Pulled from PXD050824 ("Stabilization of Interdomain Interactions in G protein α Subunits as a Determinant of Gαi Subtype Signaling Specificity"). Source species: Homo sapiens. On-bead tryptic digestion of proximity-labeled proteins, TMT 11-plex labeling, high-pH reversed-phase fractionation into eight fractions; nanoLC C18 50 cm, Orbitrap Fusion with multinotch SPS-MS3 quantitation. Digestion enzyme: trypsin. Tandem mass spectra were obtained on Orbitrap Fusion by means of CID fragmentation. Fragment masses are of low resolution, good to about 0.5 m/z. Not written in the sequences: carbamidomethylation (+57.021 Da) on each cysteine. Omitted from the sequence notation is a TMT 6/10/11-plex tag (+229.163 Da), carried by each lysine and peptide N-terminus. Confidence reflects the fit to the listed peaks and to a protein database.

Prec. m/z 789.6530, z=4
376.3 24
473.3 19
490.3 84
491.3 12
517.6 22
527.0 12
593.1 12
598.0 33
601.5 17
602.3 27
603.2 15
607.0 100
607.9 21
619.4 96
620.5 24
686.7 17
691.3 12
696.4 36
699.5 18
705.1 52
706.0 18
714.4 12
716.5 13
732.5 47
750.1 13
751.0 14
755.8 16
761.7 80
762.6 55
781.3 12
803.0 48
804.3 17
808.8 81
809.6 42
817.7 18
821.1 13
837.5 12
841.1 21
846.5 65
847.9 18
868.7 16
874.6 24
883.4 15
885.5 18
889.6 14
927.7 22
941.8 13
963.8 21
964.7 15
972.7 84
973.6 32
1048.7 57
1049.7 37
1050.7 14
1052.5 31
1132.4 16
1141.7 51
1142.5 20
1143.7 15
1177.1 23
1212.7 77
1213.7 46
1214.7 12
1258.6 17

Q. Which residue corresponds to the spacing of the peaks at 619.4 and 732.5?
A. Peak-to-peak difference 113.1; matches leucine or isoleucine (L/I), residue mass 113.1.

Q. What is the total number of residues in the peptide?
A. Length: 24 residues.

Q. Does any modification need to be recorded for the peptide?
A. Negative.

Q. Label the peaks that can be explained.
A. y_1 376.3, y_2 490.3, y_3 619.4, y_4 732.5, y_15 2+ 972.7, b_4 696.4, b_8 2+ 527.0, b_9 2+ 607.0, b_11 2+ 705.1, b_17 2+ 1048.7, b_18 2+ 1141.7, b_19 2+ 1177.1, y_2-NH3 473.3, y_3-NH3 602.3, y_4-H2O 714.4, y_6 or y_13 2+ 874.6, y_16 2+ or b_8 1052.5, b_9 or b_20 2+ 1212.7, y_2 isotope 491.3, y_3 isotope 620.5

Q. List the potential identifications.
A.
* HTEVPTGTCPVDPFEAQWAALENK - almost certain

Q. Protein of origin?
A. Protein numb homolog (NUMB, P49757), residues 603 to 626.

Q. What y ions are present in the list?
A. y1, y2, y3, y4 and y15.

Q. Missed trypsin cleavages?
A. No site was missed.

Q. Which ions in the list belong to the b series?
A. b4, b8, b9, b11, b17, b18 and b19.